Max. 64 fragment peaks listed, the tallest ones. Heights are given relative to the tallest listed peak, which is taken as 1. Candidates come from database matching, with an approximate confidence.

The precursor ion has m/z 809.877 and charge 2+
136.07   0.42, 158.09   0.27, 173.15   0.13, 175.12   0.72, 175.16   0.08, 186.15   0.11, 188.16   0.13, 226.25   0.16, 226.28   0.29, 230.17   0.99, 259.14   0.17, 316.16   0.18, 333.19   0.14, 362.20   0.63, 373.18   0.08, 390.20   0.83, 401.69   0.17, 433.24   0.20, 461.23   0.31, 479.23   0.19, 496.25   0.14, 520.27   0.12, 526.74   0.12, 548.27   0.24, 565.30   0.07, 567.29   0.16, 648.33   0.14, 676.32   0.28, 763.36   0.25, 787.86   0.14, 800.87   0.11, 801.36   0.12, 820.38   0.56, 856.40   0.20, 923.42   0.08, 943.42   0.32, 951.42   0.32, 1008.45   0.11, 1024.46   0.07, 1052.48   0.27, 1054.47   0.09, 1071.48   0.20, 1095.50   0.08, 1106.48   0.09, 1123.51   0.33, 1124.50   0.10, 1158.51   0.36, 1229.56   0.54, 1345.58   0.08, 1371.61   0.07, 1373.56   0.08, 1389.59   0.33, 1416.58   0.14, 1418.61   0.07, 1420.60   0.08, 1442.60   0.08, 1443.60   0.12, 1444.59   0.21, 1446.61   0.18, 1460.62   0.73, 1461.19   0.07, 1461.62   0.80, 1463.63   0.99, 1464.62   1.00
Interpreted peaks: 175.12 -> y1 +R; 333.19 -> y3 +GT; 496.25 -> y4 +Y; 567.29 -> y5 +A; 856.40 -> y8 +GMT; 943.42 -> y9 +S; 1071.48 -> y10 +Q; 1158.51 -> y11 +S; 1229.56 -> y12 +A; 390.20 -> b1 +[TMT6plex]-C[Carbamidomethyl]; 461.23 -> b2 +A; 548.27 -> b3 +S; 676.32 -> b4 +Q; 763.36 -> b5 +S; 820.38 -> b6 +G; 951.42 -> b7 +M; 1052.48 -> b8 +T; 1123.51 -> b9 +A; 158.09 -> y1-NH3; 259.14 -> y2-NH3; 316.16 -> y3-NH3; 479.23 -> y4-NH3; 1054.47 -> y10-NH3; 1106.48 -> b9-NH3; 362.20 -> a1; 433.24 -> a2; 520.27 -> a3; 648.33 -> a4; 923.42 -> a7; 1095.50 -> a9; 800.87 -> precursor-H2O^2; 801.36 -> precursor-NH3^2; 136.07 -> imm Y; 230.17 -> cleaved tag
Putative peptide: [TMT6plex]-C[Carbamidomethyl]ASQSGMTAYGTR
Conf.: 0.99
Molecular formula: C62[13C]4H108N19[15N]O23S2
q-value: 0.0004
Protein match: Calponin-2 (CNN2, Q99439)
Species: Homo sapiens

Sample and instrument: The sample analysed here came from Homo sapiens. Digestion of the proteins employed trypsin. Acquired on Orbitrap Fusion with HCD.